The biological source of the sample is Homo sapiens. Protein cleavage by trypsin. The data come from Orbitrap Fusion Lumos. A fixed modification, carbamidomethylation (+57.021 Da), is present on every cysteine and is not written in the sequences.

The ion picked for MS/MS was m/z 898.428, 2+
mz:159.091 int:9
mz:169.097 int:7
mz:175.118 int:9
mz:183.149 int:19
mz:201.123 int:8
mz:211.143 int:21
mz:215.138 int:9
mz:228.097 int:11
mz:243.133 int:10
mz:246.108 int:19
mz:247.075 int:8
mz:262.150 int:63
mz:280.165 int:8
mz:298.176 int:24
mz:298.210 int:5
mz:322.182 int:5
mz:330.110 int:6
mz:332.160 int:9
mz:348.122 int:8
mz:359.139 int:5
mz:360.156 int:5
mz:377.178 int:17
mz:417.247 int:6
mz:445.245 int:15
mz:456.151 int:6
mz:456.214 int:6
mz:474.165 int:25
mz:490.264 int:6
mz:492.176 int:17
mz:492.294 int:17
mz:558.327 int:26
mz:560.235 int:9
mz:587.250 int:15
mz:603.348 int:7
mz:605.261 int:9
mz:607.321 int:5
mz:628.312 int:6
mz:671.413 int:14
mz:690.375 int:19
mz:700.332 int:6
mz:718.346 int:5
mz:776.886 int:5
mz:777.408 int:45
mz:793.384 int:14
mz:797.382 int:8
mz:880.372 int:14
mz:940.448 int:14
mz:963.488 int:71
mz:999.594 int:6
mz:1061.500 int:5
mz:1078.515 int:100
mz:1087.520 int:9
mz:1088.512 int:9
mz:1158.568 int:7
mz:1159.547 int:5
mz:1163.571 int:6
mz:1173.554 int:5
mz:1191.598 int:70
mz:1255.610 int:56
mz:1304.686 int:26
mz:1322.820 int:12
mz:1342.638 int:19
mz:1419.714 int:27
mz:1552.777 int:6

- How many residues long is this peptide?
  Residues: 16.

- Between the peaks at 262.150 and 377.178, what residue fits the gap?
  The spacing comes out at 115.028. That corresponds to aspartate (D), residue mass 115.027.

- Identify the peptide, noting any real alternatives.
  SGTMDLLDWSSLIDSR
Chance of being right: 99%

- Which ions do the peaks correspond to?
  159.091  imm. W
175.118  y1
201.123  int SL
228.097  b3-H2O
246.108  b3
247.075  int MD
262.150  y2
330.110  int TMD-H2O
348.122  int TMD
359.139  b4-H2O
360.156  y3-NH3
377.178  y3
474.165  b5-H2O
490.264  y4
492.176  b5
587.250  b6-H2O
603.348  y5
605.261  b6
690.375  y6
700.332  b7-H2O
718.346  b7
777.408  y7
963.488  y8
1061.500  y9-NH3
1078.515  y9
1191.598  y10
1304.686  y11
1419.714  y12

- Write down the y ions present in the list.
  y1, y2, y3, y4, y5, y6, y7, y8, y9, y10, y11 and y12.